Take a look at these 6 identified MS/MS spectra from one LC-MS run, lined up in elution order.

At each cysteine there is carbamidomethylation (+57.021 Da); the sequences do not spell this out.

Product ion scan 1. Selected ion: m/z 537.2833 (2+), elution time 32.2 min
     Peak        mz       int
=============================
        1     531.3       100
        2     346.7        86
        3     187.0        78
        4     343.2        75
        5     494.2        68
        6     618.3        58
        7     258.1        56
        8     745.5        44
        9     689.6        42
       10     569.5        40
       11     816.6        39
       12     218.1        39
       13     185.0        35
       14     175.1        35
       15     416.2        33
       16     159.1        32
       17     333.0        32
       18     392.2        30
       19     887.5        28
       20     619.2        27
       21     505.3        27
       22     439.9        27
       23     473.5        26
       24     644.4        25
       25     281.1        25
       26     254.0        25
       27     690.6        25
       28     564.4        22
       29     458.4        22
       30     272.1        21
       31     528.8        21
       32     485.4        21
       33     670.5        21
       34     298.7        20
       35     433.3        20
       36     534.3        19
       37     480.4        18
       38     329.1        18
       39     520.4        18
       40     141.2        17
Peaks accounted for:
mz,ion
175.1,y_1 +R
416.2,y_4 +VAA
531.3,y_5 +D
644.4,y_6 +I
745.5,y_7 +T
816.6,y_8 +A
887.5,y_9 +A
187.0,b_2 +GE
258.1,b_3 +A
329.1,b_4 +A
159.1,a_2
Likeliest peptide: GEAATIDVAAR
ID confidence: 0.99

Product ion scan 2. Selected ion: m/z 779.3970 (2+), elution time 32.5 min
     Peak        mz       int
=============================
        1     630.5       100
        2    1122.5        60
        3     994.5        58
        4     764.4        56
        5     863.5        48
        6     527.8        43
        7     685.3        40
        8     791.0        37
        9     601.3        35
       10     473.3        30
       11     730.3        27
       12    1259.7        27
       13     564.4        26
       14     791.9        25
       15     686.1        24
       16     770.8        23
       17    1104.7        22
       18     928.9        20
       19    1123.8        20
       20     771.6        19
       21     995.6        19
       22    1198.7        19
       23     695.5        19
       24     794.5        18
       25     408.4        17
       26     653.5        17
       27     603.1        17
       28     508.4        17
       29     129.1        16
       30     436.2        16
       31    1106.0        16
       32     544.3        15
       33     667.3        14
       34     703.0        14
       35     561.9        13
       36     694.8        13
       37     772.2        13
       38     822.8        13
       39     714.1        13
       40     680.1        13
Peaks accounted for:
mz,ion
473.3,y_4
544.3,y_5 +A
601.3,y_6 +G
764.4,y_7 +Y
863.5,y_8 +V
994.5,y_9 +M
1122.5,y_10 +Q
561.9,y_10^2
1259.7,y_11 +H
630.5,y_11^2
730.3,y_13^2 +AQ
436.2,b_4
564.4,b_5 +Q
695.5,b_6 +M
794.5,b_7 +V
1198.7,b_11
408.4,a_4
667.3,a_6
770.8,parent-H2O^2
995.6,y_9 13C
Likeliest peptide: VAQHQMVYGALQGR
ID confidence: 0.90

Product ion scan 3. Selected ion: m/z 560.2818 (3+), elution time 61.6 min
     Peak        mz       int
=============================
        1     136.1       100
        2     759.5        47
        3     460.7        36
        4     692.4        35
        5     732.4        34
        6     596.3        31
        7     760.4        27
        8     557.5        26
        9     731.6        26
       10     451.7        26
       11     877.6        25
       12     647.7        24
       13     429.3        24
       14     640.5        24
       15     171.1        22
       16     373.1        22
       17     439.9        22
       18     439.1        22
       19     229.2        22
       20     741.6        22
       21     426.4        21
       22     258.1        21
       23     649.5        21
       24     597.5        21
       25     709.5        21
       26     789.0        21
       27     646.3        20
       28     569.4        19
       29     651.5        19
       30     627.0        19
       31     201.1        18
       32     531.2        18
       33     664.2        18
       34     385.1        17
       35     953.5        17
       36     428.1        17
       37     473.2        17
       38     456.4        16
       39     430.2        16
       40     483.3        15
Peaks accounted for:
mz,ion
460.7,y_8^2
759.5,b_8
760.4,b_8 13C
Likeliest peptide: TIDGEVGSTVMETAIR
ID confidence: 0.85

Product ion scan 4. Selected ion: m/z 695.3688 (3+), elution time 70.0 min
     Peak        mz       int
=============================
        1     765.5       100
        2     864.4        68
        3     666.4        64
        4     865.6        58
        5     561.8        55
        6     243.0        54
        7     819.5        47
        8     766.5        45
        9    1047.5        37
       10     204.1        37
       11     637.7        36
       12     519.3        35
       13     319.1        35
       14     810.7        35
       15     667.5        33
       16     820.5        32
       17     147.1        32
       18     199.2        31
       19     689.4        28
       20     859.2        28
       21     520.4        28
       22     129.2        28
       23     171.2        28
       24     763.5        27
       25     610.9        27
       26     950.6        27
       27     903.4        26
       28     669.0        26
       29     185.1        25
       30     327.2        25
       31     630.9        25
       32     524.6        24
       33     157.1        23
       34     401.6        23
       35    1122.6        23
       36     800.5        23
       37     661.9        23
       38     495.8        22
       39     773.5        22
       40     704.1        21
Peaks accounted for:
mz,ion
147.1,y_1 +K
204.1,y_2 +G
319.1,y_3 +D
519.3,y_5 +SL
666.4,y_6 +F
765.5,y_7 +V
864.4,y_8 +V
157.1,b_3^2 +KLA
819.5,b_7
950.6,b_8 +M
610.9,b_12^2
689.4,parent-H2O^3
667.5,y_6 13C
766.5,y_7 13C
820.5,b_7 13C
Likeliest peptide: KLANYTQMGGGVVVFSLDGK
ID confidence: 0.99

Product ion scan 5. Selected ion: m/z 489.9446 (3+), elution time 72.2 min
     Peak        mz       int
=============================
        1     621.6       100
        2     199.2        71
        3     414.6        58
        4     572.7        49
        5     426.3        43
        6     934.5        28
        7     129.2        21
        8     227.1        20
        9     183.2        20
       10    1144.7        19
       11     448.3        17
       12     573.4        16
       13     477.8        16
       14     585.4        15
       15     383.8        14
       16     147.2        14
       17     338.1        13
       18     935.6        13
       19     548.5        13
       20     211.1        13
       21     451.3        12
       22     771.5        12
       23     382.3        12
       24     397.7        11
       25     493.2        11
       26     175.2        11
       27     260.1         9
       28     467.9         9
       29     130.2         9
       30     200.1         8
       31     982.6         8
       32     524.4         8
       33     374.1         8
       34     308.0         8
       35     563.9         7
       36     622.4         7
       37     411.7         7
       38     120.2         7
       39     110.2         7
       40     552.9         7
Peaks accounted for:
mz,ion
147.2,y_1 +K
260.1,y_2 +L
448.3,y_4 +GM
585.4,y_5 +H
771.5,y_6 +W
934.5,y_7 +Y
467.9,y_7^2
524.4,y_8^2 +L
1144.7,y_9 +P
572.7,y_9^2
382.3,y_9^3
621.6,y_10^2 +P
414.6,y_10^3
227.1,b_2 +LL
129.2,y_1-H2O
374.1,y_3-NH3
563.9,y_9-H2O^2
199.2,a_2
110.2,imm H
935.6,y_7 13C
Likeliest peptide: LLPPLYWHGMLK
ID confidence: 0.99

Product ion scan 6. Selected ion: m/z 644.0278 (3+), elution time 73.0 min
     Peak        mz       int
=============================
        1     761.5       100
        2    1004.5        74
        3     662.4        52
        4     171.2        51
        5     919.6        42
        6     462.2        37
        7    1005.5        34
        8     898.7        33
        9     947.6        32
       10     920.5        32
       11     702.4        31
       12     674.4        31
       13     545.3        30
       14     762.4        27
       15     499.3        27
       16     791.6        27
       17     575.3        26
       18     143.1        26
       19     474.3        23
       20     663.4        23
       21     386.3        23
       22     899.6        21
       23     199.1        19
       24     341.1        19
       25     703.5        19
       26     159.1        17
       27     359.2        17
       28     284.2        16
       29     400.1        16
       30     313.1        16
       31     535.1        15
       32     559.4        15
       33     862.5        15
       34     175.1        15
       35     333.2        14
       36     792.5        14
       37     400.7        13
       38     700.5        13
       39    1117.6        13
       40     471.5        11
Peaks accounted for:
mz,ion
175.1,y_1 +R
333.2,y_3 +AS
462.2,y_4 +E
575.3,y_5 +L
662.4,y_6 +S
791.6,y_7 +E
862.5,y_8 +A
919.6,y_9 +G
199.1,b_2 +VV
702.4,b_6
400.1,b_7^2 +P
898.7,b_8 +V
535.1,b_10^2 +LG
171.2,a_2
284.2,a_3
663.4,y_6 13C
703.5,b_6 13C
792.5,y_7 13C
899.6,b_8 13C
Likeliest peptide: VVLKDFPVLGAESLEASR
ID confidence: 0.99

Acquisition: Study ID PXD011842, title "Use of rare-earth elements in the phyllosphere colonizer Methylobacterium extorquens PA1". Origin (species): Methylorubrum extorquens PA1. Experimental condition: strain: PA1; material: bacterial cells. The peptides result from digestion with trypsin. Spectra were acquired by HCD fragmentation; the instrument was Orbitrap Fusion. The fragment scans are low resolution (about ±0.5 m/z).